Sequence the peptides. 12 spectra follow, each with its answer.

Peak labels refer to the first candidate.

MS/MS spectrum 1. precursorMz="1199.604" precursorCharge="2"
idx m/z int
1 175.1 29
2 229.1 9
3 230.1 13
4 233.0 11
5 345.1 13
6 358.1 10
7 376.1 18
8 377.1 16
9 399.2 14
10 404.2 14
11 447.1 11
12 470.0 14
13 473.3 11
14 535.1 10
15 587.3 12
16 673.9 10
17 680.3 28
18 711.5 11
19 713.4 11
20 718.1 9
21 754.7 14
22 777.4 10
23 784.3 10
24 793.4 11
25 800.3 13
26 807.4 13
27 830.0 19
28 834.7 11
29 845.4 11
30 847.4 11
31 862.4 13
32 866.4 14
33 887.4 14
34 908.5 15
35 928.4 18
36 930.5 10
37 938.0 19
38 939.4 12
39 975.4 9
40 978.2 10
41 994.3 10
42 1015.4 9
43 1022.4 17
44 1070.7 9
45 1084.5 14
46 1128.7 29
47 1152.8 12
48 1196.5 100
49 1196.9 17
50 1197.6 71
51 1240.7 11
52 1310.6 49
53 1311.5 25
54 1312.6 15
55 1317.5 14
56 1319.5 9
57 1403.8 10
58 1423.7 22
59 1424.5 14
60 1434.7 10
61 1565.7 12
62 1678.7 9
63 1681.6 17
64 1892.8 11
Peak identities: {"1196.5": "y12", "1310.6": "y13", "175.1": "y1", "1311.5": "y13 isotope", "1423.7": "y14", "928.4": "y9", "376.1": "b3", "404.2": "y3", "887.4": "b8-17", "1424.5": "y14 isotope", "1565.7": "y16", "784.3": "y7", "358.1": "b3-18", "229.1": "b2", "975.4": "b9", "1070.7": "b10-18"}
Possible sequences: {"LDFIQTDAAINPGNSGGPLLNDR": "confident, 99%"}

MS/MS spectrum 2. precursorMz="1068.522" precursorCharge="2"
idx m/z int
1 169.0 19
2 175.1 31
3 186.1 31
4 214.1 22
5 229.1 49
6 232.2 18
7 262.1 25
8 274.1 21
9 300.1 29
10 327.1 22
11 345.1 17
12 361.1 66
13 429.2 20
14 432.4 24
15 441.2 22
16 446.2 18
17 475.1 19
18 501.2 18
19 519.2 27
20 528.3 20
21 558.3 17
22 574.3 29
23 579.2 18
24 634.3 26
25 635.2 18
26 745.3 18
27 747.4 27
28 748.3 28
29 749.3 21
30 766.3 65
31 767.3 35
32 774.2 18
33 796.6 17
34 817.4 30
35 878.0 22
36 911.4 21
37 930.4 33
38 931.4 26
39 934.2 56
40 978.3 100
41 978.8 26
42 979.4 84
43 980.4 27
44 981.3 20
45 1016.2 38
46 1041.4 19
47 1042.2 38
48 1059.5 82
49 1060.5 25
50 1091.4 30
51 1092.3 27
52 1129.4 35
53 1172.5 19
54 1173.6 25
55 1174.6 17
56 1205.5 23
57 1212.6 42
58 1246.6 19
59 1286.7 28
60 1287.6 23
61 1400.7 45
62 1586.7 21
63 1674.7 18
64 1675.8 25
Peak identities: {"229.1": "b2", "1400.7": "y12", "930.4": "y8", "175.1": "y1", "817.4": "y7", "300.1": "b3", "574.3": "y5", "1286.7": "y11", "1287.6": "y11 isotope", "1586.7": "y13", "429.2": "y4-17", "1172.5": "y10", "1041.4": "y9-18", "446.2": "y4"}
Possible sequences: {"IDAYSWNNIELNEQLSAR": "confident, 99%"}

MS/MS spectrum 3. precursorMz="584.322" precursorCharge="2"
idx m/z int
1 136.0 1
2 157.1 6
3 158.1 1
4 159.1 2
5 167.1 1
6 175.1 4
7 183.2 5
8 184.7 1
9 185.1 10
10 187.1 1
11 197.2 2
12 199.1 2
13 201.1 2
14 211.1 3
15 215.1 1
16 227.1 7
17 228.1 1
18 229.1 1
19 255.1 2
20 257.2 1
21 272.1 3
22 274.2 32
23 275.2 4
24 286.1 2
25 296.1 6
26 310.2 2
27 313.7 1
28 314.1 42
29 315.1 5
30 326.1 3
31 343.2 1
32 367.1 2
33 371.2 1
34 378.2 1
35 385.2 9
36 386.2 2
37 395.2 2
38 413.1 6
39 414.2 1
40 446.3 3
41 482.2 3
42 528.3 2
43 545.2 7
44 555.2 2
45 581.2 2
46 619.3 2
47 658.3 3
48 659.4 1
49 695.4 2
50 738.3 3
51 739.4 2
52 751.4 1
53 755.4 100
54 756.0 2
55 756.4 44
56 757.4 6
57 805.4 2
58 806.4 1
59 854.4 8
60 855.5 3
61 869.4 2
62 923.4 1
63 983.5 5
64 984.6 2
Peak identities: {"755.4": "y7", "314.1": "b3", "274.2": "y2", "185.1": "b2", "385.2": "a4", "854.4": "y8", "545.2": "y5", "413.1": "b4", "296.1": "b3-18", "983.5": "y9", "175.1": "y1", "482.2": "a5", "658.3": "y6", "855.5": "y8 isotope", "446.3": "y4", "738.3": "y7-17", "984.6": "y9 isotope", "395.2": "b4-18", "414.2": "b4 isotope", "659.4": "y6 isotope"}
Possible sequences: {"SPEVPIVGDVR": "confident, 99%"}

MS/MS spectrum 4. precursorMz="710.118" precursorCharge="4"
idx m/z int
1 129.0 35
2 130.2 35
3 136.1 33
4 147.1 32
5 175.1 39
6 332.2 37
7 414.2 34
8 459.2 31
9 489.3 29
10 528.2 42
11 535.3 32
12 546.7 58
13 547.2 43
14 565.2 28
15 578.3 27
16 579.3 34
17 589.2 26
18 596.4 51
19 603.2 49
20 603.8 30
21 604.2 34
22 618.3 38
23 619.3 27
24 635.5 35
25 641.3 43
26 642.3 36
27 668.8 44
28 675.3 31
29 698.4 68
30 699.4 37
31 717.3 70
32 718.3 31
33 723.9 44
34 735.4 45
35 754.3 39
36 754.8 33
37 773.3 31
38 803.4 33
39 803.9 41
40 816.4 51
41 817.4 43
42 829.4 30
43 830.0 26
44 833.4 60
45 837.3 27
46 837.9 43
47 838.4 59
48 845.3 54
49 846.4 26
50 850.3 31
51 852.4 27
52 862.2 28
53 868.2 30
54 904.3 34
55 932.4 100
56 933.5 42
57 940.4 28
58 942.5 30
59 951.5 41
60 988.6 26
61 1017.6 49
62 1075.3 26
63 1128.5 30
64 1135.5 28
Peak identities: {"932.4": "y9", "698.4": "y7", "546.7": "b9^2", "845.3": "y8", "603.2": "b10^2 or b16^3", "668.8": "b11^2", "641.3": "y6 or b5", "528.2": "y5 or b4", "933.5": "y9 isotope", "803.9": "b14^2", "175.1": "y1", "754.3": "b13^2", "699.4": "y7 isotope", "414.2": "y4", "942.5": "y18^2", "565.2": "b15^3", "846.4": "y8 isotope"}
Possible sequences: {"IREELPGC[+57.0215]HIMLGVSNVSFGLNPAAR": "confident, 99%"}

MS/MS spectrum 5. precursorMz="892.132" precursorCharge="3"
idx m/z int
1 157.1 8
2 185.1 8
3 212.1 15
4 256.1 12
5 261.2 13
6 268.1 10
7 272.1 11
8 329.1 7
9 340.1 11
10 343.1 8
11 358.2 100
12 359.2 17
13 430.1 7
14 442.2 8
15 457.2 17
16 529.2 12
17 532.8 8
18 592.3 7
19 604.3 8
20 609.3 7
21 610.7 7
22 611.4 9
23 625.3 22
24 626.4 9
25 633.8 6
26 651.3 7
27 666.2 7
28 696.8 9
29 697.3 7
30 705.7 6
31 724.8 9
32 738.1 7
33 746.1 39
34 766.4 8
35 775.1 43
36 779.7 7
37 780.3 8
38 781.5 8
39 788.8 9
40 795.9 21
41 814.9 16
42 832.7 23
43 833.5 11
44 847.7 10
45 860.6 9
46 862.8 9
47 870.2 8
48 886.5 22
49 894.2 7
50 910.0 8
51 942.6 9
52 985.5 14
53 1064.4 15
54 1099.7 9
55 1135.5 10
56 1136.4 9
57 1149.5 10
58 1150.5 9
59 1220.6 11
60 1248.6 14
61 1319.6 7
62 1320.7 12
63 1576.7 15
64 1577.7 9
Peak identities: {"358.2": "y3", "886.5": "y9", "625.3": "y6", "359.2": "y3 isotope", "457.2": "y4", "1576.7": "b17", "985.5": "y10", "1248.6": "b13", "261.2": "y2", "256.1": "b3", "340.1": "y3-18", "1220.6": "a13", "1149.5": "b12", "788.8": "b17^2", "1577.7": "b17 isotope", "1150.5": "b12 isotope", "626.4": "y6 isotope", "724.8": "b16^2", "185.1": "b2", "157.1": "a2", "766.4": "b9-17", "609.3": "b7-18", "1319.6": "b14", "666.2": "b8-18", "329.1": "a4", "651.3": "b14-18^2"}
Possible sequences: {"AIATAQAGVHNDVAAGEIVSSSPAVPNK": "fairly confident, 90%"}

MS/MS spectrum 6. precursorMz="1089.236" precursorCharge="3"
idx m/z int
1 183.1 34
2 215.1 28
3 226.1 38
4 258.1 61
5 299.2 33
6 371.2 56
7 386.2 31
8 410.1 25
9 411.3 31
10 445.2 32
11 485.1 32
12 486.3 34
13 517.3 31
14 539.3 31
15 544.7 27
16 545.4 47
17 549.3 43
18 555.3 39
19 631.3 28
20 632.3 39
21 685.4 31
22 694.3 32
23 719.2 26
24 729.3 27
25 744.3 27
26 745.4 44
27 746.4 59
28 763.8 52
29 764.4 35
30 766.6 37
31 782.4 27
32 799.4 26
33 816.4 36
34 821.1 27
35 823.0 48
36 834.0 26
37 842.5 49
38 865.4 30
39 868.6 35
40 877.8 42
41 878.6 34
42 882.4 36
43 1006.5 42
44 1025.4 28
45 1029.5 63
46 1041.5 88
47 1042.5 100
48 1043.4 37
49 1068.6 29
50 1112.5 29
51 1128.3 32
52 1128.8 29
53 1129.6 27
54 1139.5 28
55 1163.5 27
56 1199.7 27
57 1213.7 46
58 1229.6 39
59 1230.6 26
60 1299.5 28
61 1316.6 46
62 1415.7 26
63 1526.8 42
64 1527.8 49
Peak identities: {"1041.5": "y10", "371.2": "b3", "763.8": "y15^2", "1527.8": "y15 isotope", "842.5": "b8", "545.4": "y5", "1316.6": "y13", "745.4": "y7", "1526.8": "y15", "632.3": "y6", "1229.6": "y12", "816.4": "y8", "215.1": "a2", "1299.5": "y13-17", "1139.5": "y22-17^2 or y22-18^2", "729.3": "b7", "1199.7": "b11", "1230.6": "y12 isotope", "799.4": "y8-17"}
Possible sequences: {"LEQISSALEEVGLQELPLSTSPQALSGGQQR": "fairly confident, 90%"}

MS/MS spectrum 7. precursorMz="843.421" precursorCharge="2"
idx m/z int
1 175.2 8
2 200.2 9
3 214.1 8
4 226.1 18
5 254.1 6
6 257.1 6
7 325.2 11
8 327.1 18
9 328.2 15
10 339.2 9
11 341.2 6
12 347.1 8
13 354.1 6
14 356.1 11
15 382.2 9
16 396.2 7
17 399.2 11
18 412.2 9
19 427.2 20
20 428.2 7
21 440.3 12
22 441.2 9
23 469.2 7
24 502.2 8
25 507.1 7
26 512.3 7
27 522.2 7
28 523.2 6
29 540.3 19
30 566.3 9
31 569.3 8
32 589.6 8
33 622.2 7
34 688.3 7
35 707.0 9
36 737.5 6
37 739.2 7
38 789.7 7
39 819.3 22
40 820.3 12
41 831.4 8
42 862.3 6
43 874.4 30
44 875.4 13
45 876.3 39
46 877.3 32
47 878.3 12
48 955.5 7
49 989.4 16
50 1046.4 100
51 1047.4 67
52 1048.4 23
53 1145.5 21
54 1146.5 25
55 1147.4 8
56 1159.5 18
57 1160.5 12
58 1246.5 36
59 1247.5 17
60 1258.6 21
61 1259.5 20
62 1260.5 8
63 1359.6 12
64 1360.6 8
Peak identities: {"1046.4": "y10", "1047.4": "y10 isotope", "1246.5": "y12", "874.4": "y8", "327.1": "b3", "1159.5": "y11", "1247.5": "y12 isotope", "989.4": "y9", "875.4": "y8 isotope", "1359.6": "y13", "440.3": "b4", "1160.5": "y11 isotope", "412.2": "a4", "347.1": "y3", "175.2": "y1", "1360.6": "y13 isotope", "622.2": "b6-18", "688.3": "y6"}
Possible sequences: {"TPQISIGDGEIVEGDR": "confident, 99%"}

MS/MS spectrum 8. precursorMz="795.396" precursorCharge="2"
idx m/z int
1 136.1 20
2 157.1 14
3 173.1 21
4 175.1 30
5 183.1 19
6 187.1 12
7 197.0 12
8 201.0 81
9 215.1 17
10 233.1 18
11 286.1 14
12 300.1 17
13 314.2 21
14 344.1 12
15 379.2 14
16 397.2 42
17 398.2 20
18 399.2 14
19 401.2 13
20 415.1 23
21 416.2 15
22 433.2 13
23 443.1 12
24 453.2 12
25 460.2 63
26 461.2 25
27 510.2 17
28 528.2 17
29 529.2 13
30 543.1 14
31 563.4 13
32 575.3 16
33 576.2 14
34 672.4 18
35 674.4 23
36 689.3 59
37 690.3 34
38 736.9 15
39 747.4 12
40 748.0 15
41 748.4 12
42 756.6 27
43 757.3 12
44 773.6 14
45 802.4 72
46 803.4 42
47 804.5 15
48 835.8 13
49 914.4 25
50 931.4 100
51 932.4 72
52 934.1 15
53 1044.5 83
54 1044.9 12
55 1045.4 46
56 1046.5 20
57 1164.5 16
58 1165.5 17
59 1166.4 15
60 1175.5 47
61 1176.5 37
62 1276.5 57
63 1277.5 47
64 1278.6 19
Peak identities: {"931.4": "y8", "1044.5": "y9", "201.0": "b2", "802.4": "y7", "932.4": "y8 isotope", "460.2": "y4", "689.3": "y6", "1276.5": "y11", "1175.5": "y10", "1277.5": "y11 isotope", "803.4": "y7 isotope", "397.2": "b4-18", "1176.5": "y10 isotope", "690.3": "y6 isotope", "175.1": "y1", "461.2": "y4 isotope", "914.4": "y8-17", "415.1": "b4", "173.1": "a2", "314.2": "b3", "528.2": "b5-18", "575.3": "y5", "157.1": "y1-18", "286.1": "a3"}
Possible sequences: {"EAITMLEINDAVDR": "confident, 99%"}

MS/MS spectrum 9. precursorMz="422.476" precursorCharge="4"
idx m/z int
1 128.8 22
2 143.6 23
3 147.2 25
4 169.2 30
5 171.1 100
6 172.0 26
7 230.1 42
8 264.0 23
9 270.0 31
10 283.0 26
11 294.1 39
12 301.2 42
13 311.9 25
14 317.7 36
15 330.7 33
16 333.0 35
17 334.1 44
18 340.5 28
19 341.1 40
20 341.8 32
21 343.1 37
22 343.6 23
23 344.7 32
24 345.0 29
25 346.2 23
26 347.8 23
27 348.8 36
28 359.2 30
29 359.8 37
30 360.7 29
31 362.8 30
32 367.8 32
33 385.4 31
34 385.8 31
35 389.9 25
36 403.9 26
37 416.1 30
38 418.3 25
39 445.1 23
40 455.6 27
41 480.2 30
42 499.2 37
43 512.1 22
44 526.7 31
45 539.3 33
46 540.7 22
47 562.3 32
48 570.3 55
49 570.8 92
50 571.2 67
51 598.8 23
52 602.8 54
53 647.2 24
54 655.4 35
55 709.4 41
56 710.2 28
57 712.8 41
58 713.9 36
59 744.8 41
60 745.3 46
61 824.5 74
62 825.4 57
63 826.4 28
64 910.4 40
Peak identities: {"171.1": "a2", "745.3": "y14^2", "294.1": "y2", "480.2": "y4", "418.3": "prec-18^4", "147.2": "y1", "540.7": "b11^2", "512.1": "b10^2"}
Possible sequences: {"VVDGLGRPIDGKGEM[+15.9949]K": "fairly confident, 90%"}

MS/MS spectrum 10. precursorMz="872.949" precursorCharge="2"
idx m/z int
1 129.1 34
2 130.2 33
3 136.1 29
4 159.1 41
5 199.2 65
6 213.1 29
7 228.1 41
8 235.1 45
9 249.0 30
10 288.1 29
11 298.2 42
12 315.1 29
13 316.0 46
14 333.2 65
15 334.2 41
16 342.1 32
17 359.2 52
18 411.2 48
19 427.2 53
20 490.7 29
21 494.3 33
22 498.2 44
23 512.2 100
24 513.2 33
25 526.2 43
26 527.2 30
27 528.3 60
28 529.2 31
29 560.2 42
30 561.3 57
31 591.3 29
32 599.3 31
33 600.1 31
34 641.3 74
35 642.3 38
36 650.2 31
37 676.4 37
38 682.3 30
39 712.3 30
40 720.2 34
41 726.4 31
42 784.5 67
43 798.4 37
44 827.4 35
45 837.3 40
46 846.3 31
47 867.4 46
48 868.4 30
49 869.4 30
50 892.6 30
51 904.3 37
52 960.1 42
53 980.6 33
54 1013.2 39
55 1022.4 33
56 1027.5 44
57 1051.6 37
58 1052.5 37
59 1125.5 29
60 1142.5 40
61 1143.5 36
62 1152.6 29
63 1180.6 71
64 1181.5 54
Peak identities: {"512.2": "y4", "359.2": "b4-18", "1027.5": "y9", "1142.5": "y10", "1143.5": "y10 isotope", "827.4": "y7", "129.1": "b2", "513.2": "y4 isotope", "494.3": "y4-18", "599.3": "y5", "712.3": "y6", "1125.5": "y10-17"}
Possible sequences: {"AGFTILDSLDLSPHMK": "confident, 99%"}

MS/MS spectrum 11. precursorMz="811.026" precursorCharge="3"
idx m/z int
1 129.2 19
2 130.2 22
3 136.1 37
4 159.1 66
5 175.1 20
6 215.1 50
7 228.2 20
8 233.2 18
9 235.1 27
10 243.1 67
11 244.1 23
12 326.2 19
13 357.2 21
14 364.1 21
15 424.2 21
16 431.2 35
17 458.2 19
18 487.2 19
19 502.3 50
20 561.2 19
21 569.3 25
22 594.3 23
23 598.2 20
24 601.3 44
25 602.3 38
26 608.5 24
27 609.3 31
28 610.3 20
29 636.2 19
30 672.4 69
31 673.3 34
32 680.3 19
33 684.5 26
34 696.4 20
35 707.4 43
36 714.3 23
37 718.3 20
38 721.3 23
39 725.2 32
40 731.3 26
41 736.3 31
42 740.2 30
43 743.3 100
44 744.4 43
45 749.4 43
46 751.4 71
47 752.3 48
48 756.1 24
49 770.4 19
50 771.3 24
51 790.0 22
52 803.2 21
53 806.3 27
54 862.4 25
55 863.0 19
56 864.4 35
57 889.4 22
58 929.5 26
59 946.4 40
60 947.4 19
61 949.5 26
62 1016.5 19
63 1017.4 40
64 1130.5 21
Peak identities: {"743.3": "y7", "672.4": "y6", "502.3": "y4", "601.3": "y5", "744.4": "y7 isotope", "431.2": "y3", "673.3": "y6 isotope", "736.3": "b7", "929.5": "y8", "357.2": "b4-18", "718.3": "b7-18", "175.1": "y1", "1016.5": "y9", "636.2": "b11^2"}
Possible sequences: {"GTDTM[+15.9949]DVWFDSGSSWAAVAQQR": "fairly confident, 90%"}

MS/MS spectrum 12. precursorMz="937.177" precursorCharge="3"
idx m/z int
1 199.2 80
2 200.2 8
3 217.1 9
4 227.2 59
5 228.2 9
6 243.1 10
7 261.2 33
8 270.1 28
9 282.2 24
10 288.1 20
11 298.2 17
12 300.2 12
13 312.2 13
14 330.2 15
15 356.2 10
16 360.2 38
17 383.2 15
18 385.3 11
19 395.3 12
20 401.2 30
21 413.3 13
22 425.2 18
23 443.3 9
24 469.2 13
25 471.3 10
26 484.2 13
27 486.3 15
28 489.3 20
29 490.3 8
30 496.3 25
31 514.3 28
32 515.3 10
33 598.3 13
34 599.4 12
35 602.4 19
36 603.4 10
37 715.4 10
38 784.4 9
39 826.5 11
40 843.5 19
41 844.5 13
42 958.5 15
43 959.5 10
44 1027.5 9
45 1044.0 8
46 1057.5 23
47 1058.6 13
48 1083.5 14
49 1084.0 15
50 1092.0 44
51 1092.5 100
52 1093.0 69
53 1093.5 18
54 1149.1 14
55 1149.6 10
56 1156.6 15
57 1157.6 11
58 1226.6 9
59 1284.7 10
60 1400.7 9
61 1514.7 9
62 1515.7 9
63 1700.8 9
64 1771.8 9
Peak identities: {"1092.5": "y21^2", "199.2": "a2", "227.2": "b2", "360.2": "y4", "261.2": "y3", "514.3": "b5", "496.3": "b5-18", "1057.5": "y10", "489.3": "y5", "602.4": "y6", "843.5": "y8", "298.2": "b3", "958.5": "y9", "486.3": "a5", "1156.6": "y11", "1149.1": "y22^2", "1058.6": "y10 isotope", "844.5": "y8 isotope", "385.3": "b4", "1157.6": "y11 isotope", "826.5": "y8-17", "715.4": "y7", "1284.7": "y12", "959.5": "y9 isotope", "603.4": "y6 isotope", "243.1": "y3-18", "471.3": "y5-18", "515.3": "b5 isotope", "784.4": "y15-18^2", "1515.7": "y14 isotope", "1514.7": "y14", "490.3": "y5 isotope", "1044.0": "y20^2"}
Possible sequences: {"LLASEIPTTLANADDKVVDQLLEVGGK": "confident, 99%"}

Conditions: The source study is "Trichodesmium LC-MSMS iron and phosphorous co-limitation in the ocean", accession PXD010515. The biological source of the sample is Trichodesmium erythraeum IMS101. Conditions of this sample: strain: IMS101. Digestion protease: trypsin. The experiment used Orbitrap Fusion as its mass spectrometer. Low-resolution MS/MS; allow 0.5 m/z on fragment masses.